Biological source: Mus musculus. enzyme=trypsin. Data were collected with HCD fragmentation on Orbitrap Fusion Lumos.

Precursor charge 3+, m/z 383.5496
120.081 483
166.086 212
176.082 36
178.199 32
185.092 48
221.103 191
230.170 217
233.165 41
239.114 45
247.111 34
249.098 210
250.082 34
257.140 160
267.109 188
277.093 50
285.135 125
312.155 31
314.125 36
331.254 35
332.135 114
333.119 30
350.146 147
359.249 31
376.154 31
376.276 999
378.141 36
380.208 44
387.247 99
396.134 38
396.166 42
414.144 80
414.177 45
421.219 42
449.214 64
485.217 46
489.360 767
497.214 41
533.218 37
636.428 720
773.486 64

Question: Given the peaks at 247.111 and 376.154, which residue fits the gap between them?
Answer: The peaks are 129.043 apart, matching glutamate (E) with residue mass 129.043.

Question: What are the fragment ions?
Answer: 120.081 [imm. F]; 230.170 [whole tag]; 239.114 [internal EH-CO]; 247.111 [b2+]; 249.098 [internal EH-H2O]; 257.140 [internal HF-CO]; 267.109 [internal EH]; 285.135 [internal HF]; 312.155 [b3-CH4SO+]; 359.249 [y1-NH3+]; 376.154 [b3+]; 376.276 [y1+]; 387.247 [y4++]; 396.134 [internal M[Oxidation]EH-H2O]; 396.166 [internal EHF-H2O]; 414.144 [internal M[Oxidation]EH]; 414.177 [internal EHF]; 449.214 [b4-CH4SO+]; 489.360 [y2+]; 636.428 [y3+]; 773.486 [y4+]

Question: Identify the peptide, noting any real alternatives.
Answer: VM[Oxidation]EHFIK[TMT6plex]
Certainty: very strong

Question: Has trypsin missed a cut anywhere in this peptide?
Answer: Zero.

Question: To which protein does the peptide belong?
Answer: Endoplasmic reticulum chaperone BiP (Hspa5, P20029), residues 263 to 269.

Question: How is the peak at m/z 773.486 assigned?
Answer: For m/z 773.486, the assignment is y4+: the last 4 residues (HFIK), charge 1+.

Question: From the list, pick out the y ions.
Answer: y1, y2, y3 and y4.